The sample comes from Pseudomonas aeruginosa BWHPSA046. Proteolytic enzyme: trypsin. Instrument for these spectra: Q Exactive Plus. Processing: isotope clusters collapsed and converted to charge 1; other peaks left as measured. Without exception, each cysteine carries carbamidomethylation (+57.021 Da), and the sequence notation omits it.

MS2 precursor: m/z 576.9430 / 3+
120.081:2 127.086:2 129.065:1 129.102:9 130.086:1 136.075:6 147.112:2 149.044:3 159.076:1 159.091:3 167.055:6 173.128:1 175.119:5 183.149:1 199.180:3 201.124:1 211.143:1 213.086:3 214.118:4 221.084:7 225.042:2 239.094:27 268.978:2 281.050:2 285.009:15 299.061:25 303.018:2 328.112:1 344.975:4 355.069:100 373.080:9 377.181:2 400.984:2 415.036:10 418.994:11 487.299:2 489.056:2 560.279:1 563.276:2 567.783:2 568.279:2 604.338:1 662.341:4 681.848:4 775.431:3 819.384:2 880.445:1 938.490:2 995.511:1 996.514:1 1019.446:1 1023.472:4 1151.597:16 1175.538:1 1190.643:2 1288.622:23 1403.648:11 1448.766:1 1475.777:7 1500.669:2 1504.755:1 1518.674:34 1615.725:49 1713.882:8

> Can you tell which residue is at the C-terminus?
Residue: arginine (R).

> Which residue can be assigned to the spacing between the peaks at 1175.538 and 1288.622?
They sit 113.084 apart, and that matches leucine or isoleucine (L/I) (residue mass 113.084).

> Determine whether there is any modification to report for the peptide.
No.

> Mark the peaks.
175.119 (y1) | 183.149 (a2) | 211.143 (b2) | 328.112 (internal PDD) | 487.299 (y4) | 1019.446 (y8) | 1175.538 (y9) | 1288.622 (y10) | 1403.648 (y11) | 1500.669 (y12-H2O) | 1518.674 (y12) | 1615.725 (y13)

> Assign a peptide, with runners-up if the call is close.
LPDDIRPCCDVVNR
Confidence: almost certain, 99%

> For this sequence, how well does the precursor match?
The expected m/z is 576.9434, making the error -0.7 ppm.